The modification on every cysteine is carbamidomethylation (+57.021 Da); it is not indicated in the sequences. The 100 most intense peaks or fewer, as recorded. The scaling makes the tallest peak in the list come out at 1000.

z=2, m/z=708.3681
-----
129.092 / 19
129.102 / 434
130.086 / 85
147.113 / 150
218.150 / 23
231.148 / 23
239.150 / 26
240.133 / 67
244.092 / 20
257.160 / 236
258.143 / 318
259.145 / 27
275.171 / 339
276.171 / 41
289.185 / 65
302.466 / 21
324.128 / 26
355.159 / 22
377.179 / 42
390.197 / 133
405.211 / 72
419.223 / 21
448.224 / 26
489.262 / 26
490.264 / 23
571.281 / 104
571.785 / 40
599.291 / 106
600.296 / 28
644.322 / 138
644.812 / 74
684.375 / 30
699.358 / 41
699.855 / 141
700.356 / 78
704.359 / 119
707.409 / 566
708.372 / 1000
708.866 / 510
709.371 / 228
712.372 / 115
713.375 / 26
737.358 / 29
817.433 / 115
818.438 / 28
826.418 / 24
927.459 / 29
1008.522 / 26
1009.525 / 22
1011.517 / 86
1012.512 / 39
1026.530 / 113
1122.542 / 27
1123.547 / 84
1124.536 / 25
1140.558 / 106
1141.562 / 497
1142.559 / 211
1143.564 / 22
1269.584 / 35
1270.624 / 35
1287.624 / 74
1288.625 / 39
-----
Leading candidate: KFEGHINTVDQK
Est. probability: 0.99
Other contenders: none found
PTMs: none
Molecular formula: C62H98N18O20
Monoisotopic mass: 1414.7205 Da
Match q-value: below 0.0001
Identified fragments: 129.102: y(1)-H2O | 130.086: y(1)-NH3 | 147.113: y(1) | 244.092: internal-DQ | 257.160: y(2)-H2O | 258.143: y(2)-NH3 | 259.145: y(2)-NH3 isotope | 275.171: y(2) | 276.171: b(2) | 324.128: internal-EGH | 390.197: y(3) | 405.211: b(3) | 489.262: y(4) | 571.281: b(10)++ | 571.785: b(10)++ isotope | 599.291: b(5) | 600.296: b(5) isotope | 644.322: y(11)++ | 684.375: a(6) | 699.358: precursor-H2O++ | 699.855: precursor-NH3++ | 700.356: precursor-NH3++ isotope | 704.359: y(6) | 712.372: b(6) | 713.375: b(6) isotope | 817.433: y(7) | 818.438: y(7) isotope | 826.418: b(7) | 927.459: b(8) | 1008.522: b(9)-H2O | 1009.525: b(9)-H2O isotope | 1011.517: y(9) | 1012.512: y(9) isotope | 1026.530: b(9) | 1122.542: y(10)-H2O | 1123.547: b(10)-H2O | 1124.536: b(10)-NH3 | 1140.558: y(10) | 1141.562: b(10) | 1142.559: b(10) isotope | 1143.564: b(10) 2nd isotope | 1287.624: y(11) | 1288.625: y(11) isotope

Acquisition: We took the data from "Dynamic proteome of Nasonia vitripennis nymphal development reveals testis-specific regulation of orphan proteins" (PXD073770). The biological source of the sample is Nasonia vitripennis. Protease used: trypsin. Source instrument: Q Exactive HF.